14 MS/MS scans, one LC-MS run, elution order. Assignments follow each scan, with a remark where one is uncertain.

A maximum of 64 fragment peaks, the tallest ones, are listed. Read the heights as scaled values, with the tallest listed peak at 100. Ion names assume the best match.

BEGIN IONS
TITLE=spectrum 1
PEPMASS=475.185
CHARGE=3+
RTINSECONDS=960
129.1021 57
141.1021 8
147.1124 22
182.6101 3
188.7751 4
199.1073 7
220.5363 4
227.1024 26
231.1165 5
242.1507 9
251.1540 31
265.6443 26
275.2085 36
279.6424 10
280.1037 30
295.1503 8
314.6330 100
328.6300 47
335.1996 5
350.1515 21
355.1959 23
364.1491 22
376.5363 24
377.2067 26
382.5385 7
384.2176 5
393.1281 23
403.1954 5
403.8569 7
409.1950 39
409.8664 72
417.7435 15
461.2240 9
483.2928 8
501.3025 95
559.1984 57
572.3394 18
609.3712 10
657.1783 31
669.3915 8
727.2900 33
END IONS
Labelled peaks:
| m/z | ion |
|---|---|
| 129.1021 | y1-H2O+ |
| 147.1124 | y1+ |
| 242.1507 | y4-H2O++ |
| 251.1540 | y4++ |
| 275.2085 | y2+ |
| 335.1996 | y6++ |
| 355.1959 | int. PEK |
| 393.1281 | b3-H3PO4+ |
| 483.2928 | y4-H2O+ |
| 501.3025 | y4+ |
| 572.3394 | y5+ |
| 657.1783 | b5-H3PO4+ |
| 669.3915 | y6+ |
Call: S[Phospho]RS[Phospho]PS[Phospho]PAPEKK (near certain, 99%)
Share of listed intensity explained: 37%
Cleavages seen: 5 of 10
Residues whose order the peaks leave open: S1-S5, P8-E9

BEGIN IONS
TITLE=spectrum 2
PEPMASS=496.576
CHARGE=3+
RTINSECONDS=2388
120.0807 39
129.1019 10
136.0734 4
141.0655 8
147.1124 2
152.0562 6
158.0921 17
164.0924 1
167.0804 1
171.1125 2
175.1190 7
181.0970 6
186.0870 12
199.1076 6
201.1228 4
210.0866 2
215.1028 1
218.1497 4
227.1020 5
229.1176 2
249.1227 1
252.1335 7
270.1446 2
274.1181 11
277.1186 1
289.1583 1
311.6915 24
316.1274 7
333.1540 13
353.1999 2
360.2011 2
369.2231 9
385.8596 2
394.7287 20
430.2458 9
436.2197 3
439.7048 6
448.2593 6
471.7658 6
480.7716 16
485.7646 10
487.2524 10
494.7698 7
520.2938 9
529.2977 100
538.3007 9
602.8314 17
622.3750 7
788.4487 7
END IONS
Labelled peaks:
| m/z | ion |
|---|---|
| 120.0807 | F immonium |
| 158.0921 | a2+ |
| 171.1125 | int. PT-CO |
| 175.1190 | y1+ |
| 181.0970 | int. PT-H2O |
| 186.0870 | b2+ |
| 199.1076 | int. PT |
| 252.1335 | int. PTA-H2O |
| 270.1446 | int. PTA |
| 311.6915 | y5++ |
| 316.1274 | b3-NH3+ |
| 333.1540 | b3+ |
| 369.2231 | y3+ |
| 385.8596 | y10+++ |
| 394.7287 | y7-H3PO4++ |
| 430.2458 | y8-H3PO4++ |
| 480.7716 | y9-H3PO4++ |
| 529.2977 | y10-H3PO4++ |
| 602.8314 | y11-H3PO4++ |
| 622.3750 | y5+ |
| 788.4487 | y7-H3PO4+ |
Call: NAFPTAPS[Phospho]PRPPR (near certain, 99%)
Share of listed intensity explained: 71%
Cleavages seen: 5 of 12
Specificity: one end was not made by the enzyme
Residues whose order the peaks leave open: N1-A2, P4-S8, P9-R10

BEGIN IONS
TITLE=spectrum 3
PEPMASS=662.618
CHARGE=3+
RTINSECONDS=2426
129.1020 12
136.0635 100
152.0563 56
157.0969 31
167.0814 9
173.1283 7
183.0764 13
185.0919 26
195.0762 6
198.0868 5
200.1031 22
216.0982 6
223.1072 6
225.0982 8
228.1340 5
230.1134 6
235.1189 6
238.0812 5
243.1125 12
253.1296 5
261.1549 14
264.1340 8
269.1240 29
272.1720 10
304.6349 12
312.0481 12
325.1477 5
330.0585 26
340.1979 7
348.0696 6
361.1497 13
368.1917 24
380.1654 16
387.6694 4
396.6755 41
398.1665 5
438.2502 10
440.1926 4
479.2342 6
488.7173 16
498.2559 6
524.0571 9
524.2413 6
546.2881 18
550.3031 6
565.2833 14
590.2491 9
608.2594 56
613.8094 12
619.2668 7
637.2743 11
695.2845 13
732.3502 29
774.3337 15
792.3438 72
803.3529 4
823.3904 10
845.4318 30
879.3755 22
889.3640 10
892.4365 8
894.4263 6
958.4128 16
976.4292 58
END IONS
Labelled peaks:
| m/z | ion |
|---|---|
| 157.0969 | int. PS-CO |
| 167.0814 | int. PS-H2O |
| 183.0764 | b2-NH3+ |
| 185.0919 | int. PS |
| 198.0868 | int. GSA-H2O |
| 200.1031 | b2+ |
| 216.0982 | int. GSA |
| 225.0982 | y2-H2O+ |
| 243.1125 | y2+ |
| 269.1240 | b3-H3PO4+ |
| 304.6349 | y5++ |
| 368.1917 | b4-H3PO4+ |
| 380.1654 | y3+ |
| 387.6694 | y7-H2O++ |
| 396.6755 | y7++ |
| 440.1926 | y8++ |
| 488.7173 | y9++ |
| 524.2413 | y10++ |
| 590.2491 | y5-H2O+ |
| 608.2594 | y5+ |
| 637.2743 | int. PSPMHS |
| 695.2845 | y6+ |
| 774.3337 | y7-H2O+ |
| 792.3438 | y7+ |
| 823.3904 | b17-H3PO4++ |
| 879.3755 | y8+ |
| 958.4128 | y9-H2O+ |
| 976.4292 | y9+ |
Call: AQS[Phospho]VSLEGSAPSPSPMHSH (likely, 65%); alternatively AQSVS[Phospho]LEGSAPSPSPMHSH (long shot, 20%); alternatively AQSVSLEGS[Phospho]APSPSPMHSH (long shot, 15%)
The site of the modification is ambiguous.

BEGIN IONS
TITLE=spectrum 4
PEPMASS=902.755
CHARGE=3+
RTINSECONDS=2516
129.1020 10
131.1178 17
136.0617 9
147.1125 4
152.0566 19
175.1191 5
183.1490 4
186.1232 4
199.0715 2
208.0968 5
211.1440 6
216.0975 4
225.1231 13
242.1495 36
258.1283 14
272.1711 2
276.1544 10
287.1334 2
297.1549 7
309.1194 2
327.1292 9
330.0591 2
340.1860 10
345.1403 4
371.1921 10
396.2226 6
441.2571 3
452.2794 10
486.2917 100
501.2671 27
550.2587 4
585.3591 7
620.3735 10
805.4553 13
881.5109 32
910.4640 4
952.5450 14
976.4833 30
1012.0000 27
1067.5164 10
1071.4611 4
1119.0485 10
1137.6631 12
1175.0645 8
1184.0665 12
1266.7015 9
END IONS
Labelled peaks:
| m/z | ion |
|---|---|
| 129.1020 | y1-H2O+ |
| 147.1125 | y1+ |
| 183.1490 | int. PL-CO |
| 186.1232 | int. GK |
| 211.1440 | int. PL |
| 216.0975 | int. SQ |
| 225.1231 | b2-NH3+ |
| 242.1495 | b2+ |
| 276.1544 | y2+ |
| 287.1334 | int. SQA |
| 297.1549 | int. APQ |
| 327.1292 | int. QES-H2O |
| 340.1860 | int. PLE |
| 345.1403 | int. QES |
| 371.1921 | b3+ |
| 396.2226 | int. PQAV |
| 441.2571 | y8++ |
| 486.2917 | y4+ |
| 585.3591 | y5+ |
| 881.5109 | y8+ |
| 952.5450 | y9+ |
| 976.4833 | y19-H3PO4++ |
| 1012.0000 | y20-H3PO4++ |
| 1137.6631 | y11+ |
| 1184.0665 | y23-H3PO4++ |
| 1266.7015 | y12+ |
Call: LQESQAGS[Phospho]DTDVEEGKAPQAVPLEK (likely, 70%); alternatively LQESQAGSDT[Phospho]DVEEGKAPQAVPLEK (long shot, 25%)
The site of the modification is ambiguous.

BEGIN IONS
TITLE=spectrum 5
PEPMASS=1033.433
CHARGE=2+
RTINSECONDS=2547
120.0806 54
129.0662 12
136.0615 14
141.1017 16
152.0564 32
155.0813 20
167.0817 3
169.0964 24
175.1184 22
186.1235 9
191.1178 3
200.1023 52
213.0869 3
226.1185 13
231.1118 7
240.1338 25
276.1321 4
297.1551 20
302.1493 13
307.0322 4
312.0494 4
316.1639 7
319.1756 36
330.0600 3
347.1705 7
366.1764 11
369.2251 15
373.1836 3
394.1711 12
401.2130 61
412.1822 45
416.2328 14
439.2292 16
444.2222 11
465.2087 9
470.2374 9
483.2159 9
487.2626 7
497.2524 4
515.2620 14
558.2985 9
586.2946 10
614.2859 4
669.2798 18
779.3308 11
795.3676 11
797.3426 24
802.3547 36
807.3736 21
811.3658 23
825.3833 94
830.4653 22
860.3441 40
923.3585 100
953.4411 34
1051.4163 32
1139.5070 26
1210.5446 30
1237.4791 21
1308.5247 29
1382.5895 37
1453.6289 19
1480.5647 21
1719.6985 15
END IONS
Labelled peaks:
| m/z | ion |
|---|---|
| 120.0806 | F immonium |
| 129.0662 | b2+ |
| 141.1017 | int. PA-CO |
| 155.0813 | int. PG |
| 169.0964 | int. PA |
| 175.1184 | y1+ |
| 200.1023 | b3+ |
| 226.1185 | int. GAP |
| 240.1338 | int. PAA |
| 276.1321 | int. GAF |
| 297.1551 | int. PAAG |
| 316.1639 | int. AFP |
| 319.1756 | a4+ |
| 347.1705 | b4+ |
| 373.1836 | int. GAFP |
| 401.2130 | y3+ |
| 412.1822 | int. PAAGD |
| 444.2222 | b5+ |
| 470.2374 | y4-H3PO4+ |
| 483.2159 | int. PAAGDA |
| 487.2626 | a6+ |
| 497.2524 | b6-H2O+ |
| 515.2620 | b6+ |
| 558.2985 | a7+ |
| 586.2946 | b7+ |
| 614.2859 | y6-H3PO4+ |
| 811.3658 | b10-H2O+ |
| 825.3833 | y9-H3PO4+ |
| 860.3441 | y19++ |
| 923.3585 | y9+ |
| 953.4411 | y11-H3PO4+ |
| 1051.4163 | y11+ |
| 1139.5070 | y13-H3PO4+ |
| 1210.5446 | y14-H3PO4+ |
| 1237.4791 | y13+ |
| 1308.5247 | y14+ |
| 1382.5895 | y16-H3PO4+ |
| 1453.6289 | y17-H3PO4+ |
| 1480.5647 | y16+ |
| 1719.6985 | y19+ |
Call: AGAFPAAGDAGEGAPGGGSS[Phospho]PER (very likely, 95%)
Share of listed intensity explained: 76%
Cleavages seen: 12 of 22
Specificity: one end was not made by the enzyme
Residues whose order the peaks leave open: A1-G2, G8-D9, G11-E12, G13-A14, P15-S20, P21-E22

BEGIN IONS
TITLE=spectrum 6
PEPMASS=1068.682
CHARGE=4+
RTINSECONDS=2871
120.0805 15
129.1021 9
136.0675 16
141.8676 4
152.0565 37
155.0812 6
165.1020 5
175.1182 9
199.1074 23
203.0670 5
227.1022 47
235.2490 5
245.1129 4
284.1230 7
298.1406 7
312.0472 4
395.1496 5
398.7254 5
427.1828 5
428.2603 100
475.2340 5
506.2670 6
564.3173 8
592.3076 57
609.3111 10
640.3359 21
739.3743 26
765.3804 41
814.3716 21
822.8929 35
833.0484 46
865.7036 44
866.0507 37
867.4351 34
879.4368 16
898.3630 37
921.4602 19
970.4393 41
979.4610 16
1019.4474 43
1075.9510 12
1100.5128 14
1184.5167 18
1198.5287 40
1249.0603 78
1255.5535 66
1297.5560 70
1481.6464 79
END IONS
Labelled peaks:
| m/z | ion |
|---|---|
| 120.0805 | F immonium |
| 155.0812 | int. GP |
| 175.1182 | y1+ |
| 199.1074 | int. PE-CO |
| 203.0670 | int. SD |
| 227.1022 | int. PE |
| 284.1230 | int. EGP |
| 298.1406 | int. PEA |
| 398.7254 | y7++ |
| 427.1828 | int. EPEA |
| 428.2603 | y4+ |
| 475.2340 | b5-H2O+ |
| 592.3076 | b6+ |
| 640.3359 | y6+ |
| 739.3743 | b7+ |
| 814.3716 | y16-H3PO4++ |
| 867.4351 | b8+ |
| 1198.5287 | b11+ |
| 1255.5535 | b12+ |
| 1481.6464 | b14+ |
Call: KGGSYVFQSDEGPEPEAEES[Phospho]DLDSGSVHS[Phospho]AS[Phospho]GRPDGPVR (long shot, 20%); alternatively KGGSYVFQSDEGPEPEAEES[Phospho]DLDSGS[Phospho]VHS[Phospho]ASGRPDGPVR (long shot, 15%); alternatively KGGSYVFQSDEGPEPEAEES[Phospho]DLDS[Phospho]GSVHS[Phospho]ASGRPDGPVR (long shot, 15%); alternatively KGGSYVFQSDEGPEPEAEES[Phospho]DLDS[Phospho]GS[Phospho]VHSASGRPDGPVR (long shot, 15%)
The site of the modification is ambiguous.

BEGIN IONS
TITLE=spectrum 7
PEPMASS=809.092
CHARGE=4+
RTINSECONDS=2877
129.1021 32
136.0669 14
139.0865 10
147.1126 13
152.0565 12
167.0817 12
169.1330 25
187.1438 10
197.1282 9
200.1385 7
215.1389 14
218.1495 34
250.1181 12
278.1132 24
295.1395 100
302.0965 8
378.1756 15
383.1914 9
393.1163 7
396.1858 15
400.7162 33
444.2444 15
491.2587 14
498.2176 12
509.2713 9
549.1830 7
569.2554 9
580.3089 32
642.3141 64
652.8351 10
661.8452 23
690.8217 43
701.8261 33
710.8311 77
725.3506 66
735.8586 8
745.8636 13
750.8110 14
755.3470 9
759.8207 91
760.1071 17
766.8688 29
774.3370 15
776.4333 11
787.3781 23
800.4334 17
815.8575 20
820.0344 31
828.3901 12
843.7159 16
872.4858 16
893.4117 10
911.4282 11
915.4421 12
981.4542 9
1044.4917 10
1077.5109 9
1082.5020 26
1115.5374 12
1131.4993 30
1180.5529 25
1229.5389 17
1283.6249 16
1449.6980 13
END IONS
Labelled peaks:
| m/z | ion |
|---|---|
| 129.1021 | y1-H2O+ |
| 147.1126 | y1+ |
| 167.0817 | b2-H3PO4+ |
| 169.1330 | int. PV-CO |
| 187.1438 | int. TL-CO |
| 197.1282 | int. PV |
| 200.1385 | y2-H2O+ |
| 215.1389 | int. TL |
| 218.1495 | y2+ |
| 295.1395 | b3-H3PO4+ |
| 302.0965 | int. GED |
| 383.1914 | int. PVGE |
| 393.1163 | b3+ |
| 396.1858 | b4-H3PO4+ |
| 400.7162 | y7++ |
| 444.2444 | y4+ |
| 498.2176 | int. PVGED |
| 509.2713 | b5-H3PO4+ |
| 569.2554 | int. PVGEDA |
| 580.3089 | b6-H3PO4+ |
| 642.3141 | y12++ |
| 725.3506 | y14-H3PO4++ |
| 774.3370 | y14++ |
| 776.4333 | b8-H3PO4+ |
| 815.8575 | y15-H3PO4++ |
| 1044.4917 | y9+ |
| 1077.5109 | b11-H3PO4+ |
| 1115.5374 | y10+ |
| 1131.4993 | y21-H3PO4++ |
| 1229.5389 | y23-H3PO4++ |
| 1283.6249 | y12+ |
| 1449.6980 | y14-H3PO4+ |
Call: S[Phospho]PQTLAPVGEDAMKT[Phospho]PS[Phospho]PAAEDAREPEAK (near certain, 99%)
Share of listed intensity explained: 50%
Cleavages seen: 9 of 28
Residues whose order the peaks leave open: S1-Q3, T4-T15, P16-S17, P18-A19, E21-D22, A23-E25, P26-E27

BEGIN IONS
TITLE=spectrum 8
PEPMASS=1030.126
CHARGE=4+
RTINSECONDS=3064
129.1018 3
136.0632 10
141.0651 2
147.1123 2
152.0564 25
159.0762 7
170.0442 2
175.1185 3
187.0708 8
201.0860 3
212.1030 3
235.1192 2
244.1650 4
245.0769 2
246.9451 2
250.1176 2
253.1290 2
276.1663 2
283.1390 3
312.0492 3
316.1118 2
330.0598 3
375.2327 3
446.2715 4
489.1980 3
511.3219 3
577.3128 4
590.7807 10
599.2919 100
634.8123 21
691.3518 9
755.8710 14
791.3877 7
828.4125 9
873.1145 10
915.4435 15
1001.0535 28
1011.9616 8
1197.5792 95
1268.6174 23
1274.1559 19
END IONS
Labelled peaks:
| m/z | ion |
|---|---|
| 159.0762 | a2+ |
| 175.1185 | y1+ |
| 187.0708 | b2+ |
| 201.0860 | int. EA |
| 212.1030 | int. PN |
| 245.0769 | int. ED |
| 276.1663 | y2+ |
| 283.1390 | int. APN |
| 316.1118 | b3+ |
| 375.2327 | y3+ |
| 446.2715 | y4+ |
| 577.3128 | y5+ |
| 590.7807 | y11-NH3++ |
| 599.2919 | y11++ |
| 634.8123 | y12++ |
| 691.3518 | y13++ |
| 755.8710 | y14++ |
| 791.3877 | y15++ |
| 828.4125 | y7+ |
| 915.4435 | y8+ |
| 1011.9616 | y19-H3PO4++ |
| 1197.5792 | y11+ |
| 1268.6174 | y12+ |
Call: GEEDS[Phospho]ENES[Phospho]THS[Phospho]GNNAVS[Phospho]ENEAELAPNASNHMAVTR (long shot, 35%); alternatively GEEDS[Phospho]ENEST[Phospho]HS[Phospho]GNNAVS[Phospho]ENEAELAPNASNHMAVTR (long shot, 15%); alternatively GEEDS[Phospho]ENES[Phospho]T[Phospho]HSGNNAVS[Phospho]ENEAELAPNASNHMAVTR (long shot, 15%); alternatively GEEDSENES[Phospho]T[Phospho]HS[Phospho]GNNAVS[Phospho]ENEAELAPNASNHMAVTR (long shot, 15%)
The site of the modification is ambiguous.

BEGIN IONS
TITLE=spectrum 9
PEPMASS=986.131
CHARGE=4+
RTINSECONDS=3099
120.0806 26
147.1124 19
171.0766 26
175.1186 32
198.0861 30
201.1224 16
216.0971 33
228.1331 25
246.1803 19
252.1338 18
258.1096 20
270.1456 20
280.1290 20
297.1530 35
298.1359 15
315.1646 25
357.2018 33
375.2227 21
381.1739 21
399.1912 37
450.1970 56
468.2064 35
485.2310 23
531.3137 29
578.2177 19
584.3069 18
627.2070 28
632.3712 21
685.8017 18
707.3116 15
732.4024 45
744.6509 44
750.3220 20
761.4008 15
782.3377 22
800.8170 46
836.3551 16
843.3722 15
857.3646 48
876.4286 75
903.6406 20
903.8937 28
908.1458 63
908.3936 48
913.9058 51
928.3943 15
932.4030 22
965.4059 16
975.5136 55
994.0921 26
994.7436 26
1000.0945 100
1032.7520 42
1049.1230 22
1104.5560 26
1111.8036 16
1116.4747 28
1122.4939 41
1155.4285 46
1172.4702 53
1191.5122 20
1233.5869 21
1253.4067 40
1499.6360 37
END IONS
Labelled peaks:
| m/z | ion |
|---|---|
| 120.0806 | F immonium |
| 175.1186 | y1+ |
| 198.0861 | b2-H2O+ |
| 216.0971 | b2+ |
| 297.1530 | b3-H2O+ |
| 298.1359 | b3-NH3+ |
| 315.1646 | b3+ |
| 485.2310 | b5-H3PO4+ |
| 707.3116 | y5+ |
| 836.3551 | y6+ |
| 1116.4747 | b20-H3PO4++ |
Call: QSVTS[Phospho]FPDADAFHHQVHDDDLLS[Phospho]SS[Phospho]EEEC[Carbamidomethyl]KDR (long shot, 20%); alternatively QSVTS[Phospho]FPDADAFHHQVHDDDLLSS[Phospho]S[Phospho]EEEC[Carbamidomethyl]KDR (long shot, 20%); alternatively QSVTSFPDADAFHHQVHDDDLLS[Phospho]S[Phospho]S[Phospho]EEEC[Carbamidomethyl]KDR (long shot, 15%); alternatively QSVTS[Phospho]FPDADAFHHQVHDDDLLS[Phospho]S[Phospho]SEEEC[Carbamidomethyl]KDR (long shot, 15%)
The site of the modification is ambiguous.

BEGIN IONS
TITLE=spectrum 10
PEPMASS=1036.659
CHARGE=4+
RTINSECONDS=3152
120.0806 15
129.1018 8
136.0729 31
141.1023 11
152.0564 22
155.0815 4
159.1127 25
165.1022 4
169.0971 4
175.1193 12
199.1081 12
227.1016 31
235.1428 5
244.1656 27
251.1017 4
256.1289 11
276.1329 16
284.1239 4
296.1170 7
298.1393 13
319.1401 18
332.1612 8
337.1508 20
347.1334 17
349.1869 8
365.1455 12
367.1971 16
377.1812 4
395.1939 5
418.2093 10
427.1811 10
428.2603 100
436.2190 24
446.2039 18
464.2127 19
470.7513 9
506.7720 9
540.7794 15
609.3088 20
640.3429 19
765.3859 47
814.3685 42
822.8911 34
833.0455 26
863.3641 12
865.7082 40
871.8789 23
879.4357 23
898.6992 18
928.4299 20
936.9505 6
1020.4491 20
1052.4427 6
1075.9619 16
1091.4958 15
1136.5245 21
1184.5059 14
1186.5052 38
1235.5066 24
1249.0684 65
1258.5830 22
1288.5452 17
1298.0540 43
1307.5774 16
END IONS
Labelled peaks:
| m/z | ion |
|---|---|
| 120.0806 | F immonium |
| 136.0729 | Y immonium |
| 175.1193 | y1+ |
| 284.1239 | int. EGP |
| 298.1393 | int. PEA |
| 337.1508 | a4+ |
| 347.1334 | b4-H2O+ |
| 365.1455 | b4+ |
| 427.1811 | int. EPEA |
| 428.2603 | y4+ |
| 436.2190 | a5+ |
| 446.2039 | b5-H2O+ |
| 464.2127 | b5+ |
| 470.7513 | y9++ |
| 540.7794 | y11-H3PO4++ |
| 609.3088 | y12-H3PO4++ |
| 640.3429 | y6+ |
| 814.3685 | y16-H3PO4++ |
| 863.3641 | y16++ |
| 871.8789 | y17-H3PO4++ |
| 928.4299 | y18-H3PO4++ |
| 1052.4427 | b10-H3PO4+ |
Call: GGSYVFQS[Phospho]DEGPEPEAEESDLDS[Phospho]GSVHS[Phospho]ASGRPDGPVR (long shot, 35%); alternatively GGSYVFQS[Phospho]DEGPEPEAEESDLDSGS[Phospho]VHS[Phospho]ASGRPDGPVR (long shot, 30%); alternatively GGSYVFQSDEGPEPEAEES[Phospho]DLDS[Phospho]GSVHS[Phospho]ASGRPDGPVR (long shot, 10%); alternatively GGSYVFQSDEGPEPEAEES[Phospho]DLDSGS[Phospho]VHS[Phospho]ASGRPDGPVR (long shot, 5%)
The site of the modification is ambiguous.

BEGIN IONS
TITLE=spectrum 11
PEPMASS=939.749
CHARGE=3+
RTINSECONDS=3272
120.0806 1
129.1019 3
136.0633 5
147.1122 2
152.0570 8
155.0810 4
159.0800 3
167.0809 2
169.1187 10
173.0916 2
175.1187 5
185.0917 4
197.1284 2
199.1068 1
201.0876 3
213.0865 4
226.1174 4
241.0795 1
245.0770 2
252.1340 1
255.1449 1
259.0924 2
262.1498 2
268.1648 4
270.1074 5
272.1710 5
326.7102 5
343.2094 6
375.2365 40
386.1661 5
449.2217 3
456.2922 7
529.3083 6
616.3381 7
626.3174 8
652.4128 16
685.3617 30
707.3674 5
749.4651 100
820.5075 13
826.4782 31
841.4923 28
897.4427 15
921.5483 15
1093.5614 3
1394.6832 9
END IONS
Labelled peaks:
| m/z | ion |
|---|---|
| 155.0810 | int. TA-H2O |
| 173.0916 | int. TA |
| 175.1187 | y1+ |
| 197.1284 | int. PV |
| 201.0876 | int. EA |
| 241.0795 | int. EE-H2O |
| 245.0770 | int. ED |
| 255.1449 | y2-NH3+ |
| 259.0924 | int. EE |
| 268.1648 | int. PAV |
| 270.1074 | b3-H2O+ |
| 272.1710 | y2+ |
| 326.7102 | y6++ |
| 343.2094 | y3+ |
| 375.2365 | y7++ |
| 456.2922 | y4+ |
| 626.3174 | b7+ |
| 652.4128 | y6+ |
| 707.3674 | b8-H2O+ |
| 749.4651 | y7+ |
| 820.5075 | y8+ |
| 921.5483 | y9+ |
Call: GTEAPAVVT[Phospho]EEEDDDEETAPPVIAPR (very likely, 85%)
Share of listed intensity explained: 57%
Cleavages seen: 9 of 25
Residues whose order the peaks leave open: G1-V7, V8-E17, P21-V22

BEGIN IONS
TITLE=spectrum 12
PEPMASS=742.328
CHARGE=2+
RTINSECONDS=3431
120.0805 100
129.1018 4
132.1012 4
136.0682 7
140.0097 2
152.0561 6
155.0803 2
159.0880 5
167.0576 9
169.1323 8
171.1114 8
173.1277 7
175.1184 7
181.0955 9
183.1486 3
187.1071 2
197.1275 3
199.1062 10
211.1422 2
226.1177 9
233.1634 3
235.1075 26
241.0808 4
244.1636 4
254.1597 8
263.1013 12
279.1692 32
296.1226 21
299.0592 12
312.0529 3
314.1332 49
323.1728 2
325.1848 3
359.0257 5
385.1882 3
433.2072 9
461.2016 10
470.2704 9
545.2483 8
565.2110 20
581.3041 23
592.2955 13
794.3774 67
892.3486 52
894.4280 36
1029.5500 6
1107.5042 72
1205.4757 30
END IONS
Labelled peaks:
| m/z | ion |
|---|---|
| 120.0805 | F immonium |
| 132.1012 | y1+ |
| 171.1114 | int. PT-CO |
| 181.0955 | int. PT-H2O |
| 199.1062 | int. PT |
| 235.1075 | int. DF-CO |
| 254.1597 | int. PR |
| 263.1013 | int. DF |
| 279.1692 | y2+ |
| 296.1226 | int. PTD-H2O |
| 312.0529 | b3+ |
| 314.1332 | int. PTD |
| 461.2016 | int. PTDF |
| 565.2110 | b5+ |
| 581.3041 | int. PRPTE |
| 592.2955 | y5+ |
| 794.3774 | b8-H3PO4+ |
| 892.3486 | b8+ |
| 1107.5042 | b11-H3PO4+ |
| 1205.4757 | b11+ |
Call: SGS[Phospho]PRPTEPTDFL (toss-up, 45%); alternatively S[Phospho]GSPRPTEPTDFL (long shot, 20%)
The site of the modification is ambiguous.

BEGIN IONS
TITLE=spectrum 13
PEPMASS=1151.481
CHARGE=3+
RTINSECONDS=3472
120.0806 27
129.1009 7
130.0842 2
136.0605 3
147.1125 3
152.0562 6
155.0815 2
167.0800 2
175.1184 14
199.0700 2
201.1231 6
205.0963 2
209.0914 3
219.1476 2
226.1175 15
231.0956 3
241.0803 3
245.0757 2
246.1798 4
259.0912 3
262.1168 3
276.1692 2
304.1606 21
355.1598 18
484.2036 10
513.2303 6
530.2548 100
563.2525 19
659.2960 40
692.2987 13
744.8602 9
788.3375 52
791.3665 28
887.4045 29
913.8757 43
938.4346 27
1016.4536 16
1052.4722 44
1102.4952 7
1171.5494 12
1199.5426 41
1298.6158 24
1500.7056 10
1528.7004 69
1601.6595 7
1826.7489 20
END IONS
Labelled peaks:
| m/z | ion |
|---|---|
| 120.0806 | F immonium |
| 175.1184 | y1+ |
| 201.1231 | int. VT |
| 205.0963 | int. FG |
| 226.1175 | int. PQ |
| 231.0956 | int. TE |
| 241.0803 | int. EE-H2O |
| 245.0757 | int. DE |
| 259.0912 | int. EE |
| 262.1168 | int. FGG |
| 304.1606 | y2+ |
| 355.1598 | int. EPQ |
| 484.2036 | int. EPQE |
| 513.2303 | y4-NH3+ |
| 530.2548 | y4+ |
| 563.2525 | b4+ |
| 659.2960 | y5+ |
| 692.2987 | b5+ |
| 788.3375 | y6+ |
| 791.3665 | b6+ |
| 887.4045 | y7+ |
| 913.8757 | y15-H3PO4++ |
| 938.4346 | b7+ |
| 1016.4536 | y8+ |
| 1052.4722 | b9+ |
| 1171.5494 | a10+ |
| 1199.5426 | b10+ |
| 1298.6158 | b11+ |
| 1500.7056 | a13+ |
| 1528.7004 | b13+ |
| 1826.7489 | y15-H3PO4+ |
Call: RYQDEVFGGFVTEPQEES[Phospho]EEEVEEPEER (near certain, 99%)
Share of listed intensity explained: 92%
Cleavages seen: 15 of 27
Specificity: one end was not made by the enzyme
Residues whose order the peaks leave open: R1-D4, T12-E13, P14-E20, P25-E26

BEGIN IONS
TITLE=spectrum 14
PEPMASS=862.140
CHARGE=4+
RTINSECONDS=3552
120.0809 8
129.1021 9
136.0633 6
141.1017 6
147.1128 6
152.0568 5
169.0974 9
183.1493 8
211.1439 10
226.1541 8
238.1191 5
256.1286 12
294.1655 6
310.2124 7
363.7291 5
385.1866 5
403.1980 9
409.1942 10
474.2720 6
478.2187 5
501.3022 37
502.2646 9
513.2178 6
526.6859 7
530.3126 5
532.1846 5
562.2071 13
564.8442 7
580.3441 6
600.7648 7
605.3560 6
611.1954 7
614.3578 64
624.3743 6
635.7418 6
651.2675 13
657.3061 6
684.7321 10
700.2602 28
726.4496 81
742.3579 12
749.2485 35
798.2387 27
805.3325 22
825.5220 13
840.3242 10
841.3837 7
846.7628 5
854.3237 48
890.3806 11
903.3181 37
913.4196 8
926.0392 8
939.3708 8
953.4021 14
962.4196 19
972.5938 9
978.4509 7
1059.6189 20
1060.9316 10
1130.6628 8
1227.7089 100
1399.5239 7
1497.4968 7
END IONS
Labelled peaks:
| m/z | ion |
|---|---|
| 120.0809 | F immonium |
| 129.1021 | y1-H2O+ |
| 141.1017 | int. PA-CO |
| 147.1128 | y1+ |
| 169.0974 | int. PA |
| 183.1493 | int. PL-CO |
| 211.1439 | int. PL |
| 226.1541 | int. PK |
| 238.1191 | int. PAS-H2O |
| 256.1286 | int. PAS |
| 294.1655 | b2+ |
| 310.2124 | int. PLV |
| 363.7291 | y7++ |
| 403.1980 | int. PASF |
| 409.1942 | b3+ |
| 478.2187 | b4-H3PO4+ |
| 501.3022 | y5+ |
| 502.2646 | int. PASFV |
| 530.3126 | y10++ |
| 564.8442 | b14+++ |
| 580.3441 | int. PKPGSL |
| 605.3560 | y12-H2O++ |
| 611.1954 | b11-H3PO4++ |
| 614.3578 | y12++ |
| 684.7321 | b12-H3PO4++ |
| 726.4496 | y7+ |
| 749.2485 | b13-H3PO4++ |
| 798.2387 | b13++ |
| 825.5220 | y8+ |
| 846.7628 | b14++ |
| 854.3237 | b15-H3PO4++ |
| 926.0392 | y19++ |
| 939.3708 | b17-H3PO4++ |
| 972.5938 | y9+ |
| 1059.6189 | y10+ |
| 1060.9316 | b20-H3PO4++ |
| 1130.6628 | y11+ |
| 1227.7089 | y12+ |
| 1497.4968 | b13-H3PO4+ |
Call: RHDS[Phospho]S[Phospho]GSGHS[Phospho]AFEPLVASGVPASFVPKPGSLK (long shot, 30%); alternatively RHDS[Phospho]S[Phospho]GS[Phospho]GHSAFEPLVASGVPASFVPKPGSLK (long shot, 25%); alternatively RHDS[Phospho]SGS[Phospho]GHS[Phospho]AFEPLVASGVPASFVPKPGSLK (long shot, 25%); alternatively RHDSS[Phospho]GS[Phospho]GHS[Phospho]AFEPLVASGVPASFVPKPGSLK (long shot, 15%)
The site of the modification is ambiguous.

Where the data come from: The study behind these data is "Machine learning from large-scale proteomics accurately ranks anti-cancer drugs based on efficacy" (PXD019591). Sampled organism(s): Homo sapiens. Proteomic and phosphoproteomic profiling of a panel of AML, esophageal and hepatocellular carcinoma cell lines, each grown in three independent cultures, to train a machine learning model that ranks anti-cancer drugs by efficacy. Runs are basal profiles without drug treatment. Sample details: material: cancer cell line. The proteins were cleaved with trypsin. MS/MS acquired on Q Exactive Plus.